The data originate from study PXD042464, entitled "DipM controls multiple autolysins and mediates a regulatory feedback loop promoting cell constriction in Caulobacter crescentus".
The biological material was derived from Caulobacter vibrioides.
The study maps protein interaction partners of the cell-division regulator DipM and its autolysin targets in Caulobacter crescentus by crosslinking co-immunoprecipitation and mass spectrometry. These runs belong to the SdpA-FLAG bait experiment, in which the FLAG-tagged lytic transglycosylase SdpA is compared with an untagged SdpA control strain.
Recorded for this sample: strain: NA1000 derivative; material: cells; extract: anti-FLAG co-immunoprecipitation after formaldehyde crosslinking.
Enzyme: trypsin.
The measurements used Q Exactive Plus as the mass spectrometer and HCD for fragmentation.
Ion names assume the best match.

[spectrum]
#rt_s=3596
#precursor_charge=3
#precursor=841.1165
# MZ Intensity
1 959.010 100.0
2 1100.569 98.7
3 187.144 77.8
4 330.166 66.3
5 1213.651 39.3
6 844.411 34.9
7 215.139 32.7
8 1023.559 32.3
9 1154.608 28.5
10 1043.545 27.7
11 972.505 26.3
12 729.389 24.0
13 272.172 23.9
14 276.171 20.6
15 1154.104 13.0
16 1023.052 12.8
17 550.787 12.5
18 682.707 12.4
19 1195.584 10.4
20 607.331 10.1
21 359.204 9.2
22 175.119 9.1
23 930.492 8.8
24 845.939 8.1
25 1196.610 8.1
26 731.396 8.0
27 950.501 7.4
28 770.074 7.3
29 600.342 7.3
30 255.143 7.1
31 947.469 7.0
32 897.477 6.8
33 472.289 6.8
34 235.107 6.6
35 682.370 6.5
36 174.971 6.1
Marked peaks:
* 175.119 = y1 +R
* 272.172 = y2 +P
* 359.204 = y3 +S
* 472.289 = y4 +L
* 600.342 = y5 +Q
* 729.389 = y6 +E
* 844.411 = y7 +D
* 972.505 = y8 +K
* 1043.545 = y9 +A
* 1100.569 = y10 +G
* 550.787 = y10^2
* 1213.651 = y11 +L
* 607.331 = y11^2
* 930.492 = y17^2
* 959.010 = y18^2 +G
* 1023.052 = y19^2 +K
* 731.396 = y20^3 +F
* 1154.104 = y21^2 +D
* 215.139 = b2 +TL
* 330.166 = b3 +D
* 1195.584 = b11
* 255.143 = y2-17
* 950.501 = y18-17^2
* 187.144 = a2
* 276.171 = internal FK
* 1154.608 = y21^2 13C
Assignment: TLDFKGGLDTFLLGAKDEQLSPR (99%)
PTMs: none
Precursor error: +2.1 ppm
From protein: Large ribosomal subunit protein bL28 (rpmB, B8H0R5)